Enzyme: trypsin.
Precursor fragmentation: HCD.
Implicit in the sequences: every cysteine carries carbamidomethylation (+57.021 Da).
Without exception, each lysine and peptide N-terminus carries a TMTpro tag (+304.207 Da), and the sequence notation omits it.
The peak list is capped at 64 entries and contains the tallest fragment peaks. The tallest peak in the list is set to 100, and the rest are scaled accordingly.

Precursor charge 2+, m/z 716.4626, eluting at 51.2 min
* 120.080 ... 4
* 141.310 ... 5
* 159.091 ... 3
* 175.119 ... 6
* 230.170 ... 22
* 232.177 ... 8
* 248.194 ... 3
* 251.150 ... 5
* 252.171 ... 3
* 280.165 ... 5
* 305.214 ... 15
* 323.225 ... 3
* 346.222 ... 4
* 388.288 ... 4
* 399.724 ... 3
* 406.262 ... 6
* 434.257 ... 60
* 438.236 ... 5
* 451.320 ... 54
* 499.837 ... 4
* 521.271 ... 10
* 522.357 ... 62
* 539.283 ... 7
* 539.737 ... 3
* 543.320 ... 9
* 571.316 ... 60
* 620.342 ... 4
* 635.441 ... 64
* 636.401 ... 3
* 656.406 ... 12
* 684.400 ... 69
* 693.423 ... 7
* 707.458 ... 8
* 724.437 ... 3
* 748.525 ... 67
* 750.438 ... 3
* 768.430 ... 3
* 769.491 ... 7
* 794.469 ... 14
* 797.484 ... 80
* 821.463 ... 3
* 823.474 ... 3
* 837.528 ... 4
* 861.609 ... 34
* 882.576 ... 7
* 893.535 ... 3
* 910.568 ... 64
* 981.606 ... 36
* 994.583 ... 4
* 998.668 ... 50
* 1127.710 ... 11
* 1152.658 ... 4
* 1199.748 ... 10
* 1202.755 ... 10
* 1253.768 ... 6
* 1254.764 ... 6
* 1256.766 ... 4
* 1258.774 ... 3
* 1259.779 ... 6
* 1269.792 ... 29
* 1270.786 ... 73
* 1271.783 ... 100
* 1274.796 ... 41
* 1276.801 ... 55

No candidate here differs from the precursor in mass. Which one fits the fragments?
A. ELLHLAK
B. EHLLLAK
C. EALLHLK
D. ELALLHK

Choice B, EHLLLAK. Counting the matched b and y ions gives 9 for A, 13 for B, 5 for C and 5 for D.

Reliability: very high
Interpreted peaks: 451.320 -> y1, 522.357 -> y2, 635.441 -> y3, 748.525 -> y4, 861.609 -> y5, 998.668 -> y6, 499.837 -> y6++, 434.257 -> b1, 571.316 -> b2, 684.400 -> b3, 797.484 -> b4, 910.568 -> b5, 981.606 -> b6, 406.262 -> a1, 543.320 -> a2, 656.406 -> a3, 769.491 -> a4, 882.576 -> a5, 707.458 -> p-H2O++, 251.150 -> internal HL, 305.214 -> whole tag